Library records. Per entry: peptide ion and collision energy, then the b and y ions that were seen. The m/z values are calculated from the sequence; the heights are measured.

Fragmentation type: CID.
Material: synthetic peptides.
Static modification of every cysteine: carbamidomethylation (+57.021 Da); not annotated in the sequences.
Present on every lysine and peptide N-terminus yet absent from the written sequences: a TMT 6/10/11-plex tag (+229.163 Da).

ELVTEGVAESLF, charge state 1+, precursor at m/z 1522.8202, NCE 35
472.297 9 b(2)
566.282 5 y(5)
571.365 74 b(3)
672.413 28 b(4)
801.456 72 b(5)
851.415 5 y(8)
858.477 70 b(6)
957.545 100 b(7)
1028.583 81 b(8)
1157.625 95 b(9)
1244.657 28 b(10)

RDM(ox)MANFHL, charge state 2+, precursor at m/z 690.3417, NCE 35
269.161 6 y(2)
501.298 17 b(2)
556.265 17 b(7)(2+)
624.794 100 b(8)(2+)
879.385 11 y(7)
1111.523 17 b(7)

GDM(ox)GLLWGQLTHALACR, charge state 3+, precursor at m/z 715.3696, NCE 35
287.192 1 b(1)
335.150 9 y(2)
364.187 19 y(6)(2+)
402.219 14 b(2)
406.187 23 y(3)
414.711 9 y(7)(2+)
471.253 10 y(8)(2+)
519.271 45 y(4)
535.282 6 y(9)(2+)
549.254 3 b(3)
563.793 16 y(10)(2+)
590.308 69 y(5)
606.275 26 b(4)
656.833 38 y(11)(2+)
719.360 26 b(5)
727.367 73 y(6)
769.917 26 y(13)(2+)
777.900 23 b(12)(2+)
798.427 4 y(14)(2+)
813.419 43 b(13)(2+)
828.414 95 y(7)
832.444 100 b(6)
869.961 29 b(14)(2+)
871.945 17 y(15)(2+)
905.480 17 b(15)(2+)
929.459 1 y(16)(2+)
941.499 42 y(8)
985.495 9 b(16)(2+)
1018.523 25 b(7)
1069.557 16 y(9)
1075.544 10 b(8)
1126.579 35 y(10)
1203.603 16 b(9)
1312.658 10 y(11)
1316.687 6 b(10)
1417.735 6 b(11)
1425.742 1 y(12)

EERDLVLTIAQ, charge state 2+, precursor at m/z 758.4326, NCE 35
218.114 1 y(2)
331.198 2 y(3)
359.213 3 b(1)
432.245 1 y(4)
486.272 5 b(6)(2+)
488.255 3 b(2)
542.814 7 b(7)(2+)
545.329 1 y(5)
579.330 4 y(10)(2+)
593.337 30 b(8)(2+)
644.357 2 b(3)
649.880 37 b(9)(2+)
685.398 100 b(10)(2+)
759.383 3 b(4)
872.468 3 b(5)
971.536 10 b(6)
1028.610 2 y(9)
1084.620 10 b(7)
1157.652 3 y(10)
1185.668 8 b(8)
1298.752 7 b(9)
1369.789 8 b(10)